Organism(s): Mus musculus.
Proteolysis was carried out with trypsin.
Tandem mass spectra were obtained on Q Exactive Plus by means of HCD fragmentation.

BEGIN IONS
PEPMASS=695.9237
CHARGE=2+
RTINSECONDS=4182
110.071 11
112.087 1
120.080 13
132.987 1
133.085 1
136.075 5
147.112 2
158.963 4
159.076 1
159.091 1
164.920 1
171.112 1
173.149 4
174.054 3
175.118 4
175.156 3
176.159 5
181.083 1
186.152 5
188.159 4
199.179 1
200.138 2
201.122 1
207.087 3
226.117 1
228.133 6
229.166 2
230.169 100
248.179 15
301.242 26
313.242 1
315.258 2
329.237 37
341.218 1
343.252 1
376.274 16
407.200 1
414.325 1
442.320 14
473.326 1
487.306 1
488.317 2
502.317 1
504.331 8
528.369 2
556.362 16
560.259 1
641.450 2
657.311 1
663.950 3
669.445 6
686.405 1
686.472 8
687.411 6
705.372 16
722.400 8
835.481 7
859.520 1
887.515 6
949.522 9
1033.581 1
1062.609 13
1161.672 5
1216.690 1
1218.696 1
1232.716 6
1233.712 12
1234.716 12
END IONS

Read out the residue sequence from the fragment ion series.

Neutral mass 1389.833 Da (precursor m/z 695.9237, 2+).

y series, read from the C-terminus, beginning at water plus a proton (19.018):
y1 376.274: +357.256 = K(+229.16)
y2 504.331: +128.057 = Q
y(n) 722.400: +218.069 = a gap that may be A + M(+15.99), or M + S (this step gives no order)
y(n) 835.481: +113.081 = L/I
y(n) 949.522: +114.041 = N
y(n) 1062.609: +113.087 = L/I
Going from the last y ion to the whole peptide (MH+): 328.23 = V with the terminal +229.16

Starting from a proton (1.007), the b series reads from the N-terminus:
b1 329.237: +328.230 = V with the terminal +229.16
b2 442.320: +113.083 = L/I
b3 556.362: +114.042 = N
b4 669.445: +113.083 = L/I
b(n) 887.515: +218.070 = a gap that may be A + M(+15.99), or M + S (this step gives no order)
Last b ion to MH+ minus water: 485.31 = a gap that may be K(+229.16) + Q (this step gives no order)

Combined: (tmt)-VLNL[218.070]QK(tmt). These steps give only the mass of each gap. L = Leu or Ile.

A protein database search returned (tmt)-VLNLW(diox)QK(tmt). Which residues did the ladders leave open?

218.070 = W(diox) (calculated 218.069)
The whole peptide comes to 1389.839 Da, against 1389.833 measured.

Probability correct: 90%
Peak labels: y1 at 376.274, y2 at 504.331, y3 at 722.400, y4 at 835.481, y5 at 949.522, y6 at 1062.609, b1 at 329.237, b2 at 442.320, b3 at 556.362, b4 at 669.445, b5 at 887.515, y2-NH3 at 487.306, y3-NH3 at 705.372, a1 at 301.242, a2 at 414.325, a3 at 528.369, a4 at 641.450, a5 at 859.520, parent-NH3++ at 687.411, int(LN-CO) at 200.138, int(LN) at 228.133, int(LNL) at 341.218, immonium W at 159.091, tag ion at 230.169